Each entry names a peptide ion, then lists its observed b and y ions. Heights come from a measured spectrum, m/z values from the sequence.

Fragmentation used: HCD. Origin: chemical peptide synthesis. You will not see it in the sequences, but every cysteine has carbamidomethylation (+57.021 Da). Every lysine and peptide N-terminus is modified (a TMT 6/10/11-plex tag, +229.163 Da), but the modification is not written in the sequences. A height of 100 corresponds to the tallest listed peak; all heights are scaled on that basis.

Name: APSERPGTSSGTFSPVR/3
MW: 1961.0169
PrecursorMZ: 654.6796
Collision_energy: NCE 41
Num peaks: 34
175.119 100 y1
274.187 2 y2
301.207 77 b1
371.240 20 y3
385.722 20 b5²⁺
398.260 5 b2
458.272 15 y4
462.759 2 b7²⁺
485.292 24 b3
513.282 3 b8²⁺
556.799 3 b9²⁺
596.801 4 y12²⁺
600.315 5 b10²⁺
605.341 12 y5
614.335 27 b4
628.825 18 b11²⁺
674.852 13 y13²⁺
679.349 41 b12²⁺
706.388 7 y6
739.373 17 y14²⁺
752.883 23 b13²⁺
763.410 17 y7
770.436 2 b5
782.889 19 y15²⁺
796.399 26 b14²⁺
831.416 30 y16²⁺
844.926 3 b15²⁺
850.442 20 y8
894.460 12 b16²⁺
937.474 21 y9
1038.521 9 y10
1095.543 14 y11
1192.596 51 y12
1357.691 1 b12

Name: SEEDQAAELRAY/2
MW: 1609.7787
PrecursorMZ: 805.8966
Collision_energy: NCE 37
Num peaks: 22
182.081 8 y1
253.118 7 y2
317.202 21 b1
409.219 11 y3
446.245 29 b2
522.303 84 y4
575.287 27 b3
651.346 7 y5
679.841 29 b10²⁺
690.314 100 b4
715.360 5 b11²⁺
722.383 10 y6
793.420 13 y7
818.373 56 b5
889.410 51 b6
921.479 77 y8
960.447 39 b7
1036.506 17 y9
1089.490 46 b8
1165.548 15 y10
1202.574 7 b9
1294.591 11 y11

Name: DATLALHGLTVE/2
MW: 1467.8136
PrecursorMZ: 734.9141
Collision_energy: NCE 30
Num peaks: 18
247.129 3 y2
345.197 9 b1
348.177 3 y3
476.277 36 b7²⁺
476.777 18 y9²⁺
504.787 100 b8²⁺
517.282 3 b3
518.282 3 y5
561.329 70 b9²⁺
611.853 52 b10²⁺
630.366 6 b4
655.341 12 y6
661.388 24 b11²⁺
701.403 27 b5
814.487 45 b6
951.546 9 b7
952.546 6 y9
1124.631 3 y11

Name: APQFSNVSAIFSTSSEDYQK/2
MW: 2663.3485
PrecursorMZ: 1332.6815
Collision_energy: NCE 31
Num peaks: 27
301.207 84 b1
376.276 49 y1
504.334 28 y2
526.319 16 b3
667.398 100 y3
673.387 25 b4
760.419 20 b5
782.425 31 y4
874.462 52 b6
911.467 12 y5
973.530 62 b7
998.499 25 y6
1060.562 29 b8
1085.531 44 y7
1131.600 56 b9
1182.581 53 y19²⁺
1186.579 32 y8
1244.684 51 b10
1273.611 73 y9
1391.752 31 b11
1420.679 98 y10
1478.784 14 b12
1533.763 31 y11
1604.801 24 y12
1691.833 53 y13
1790.901 16 y14
1997.965 12 b17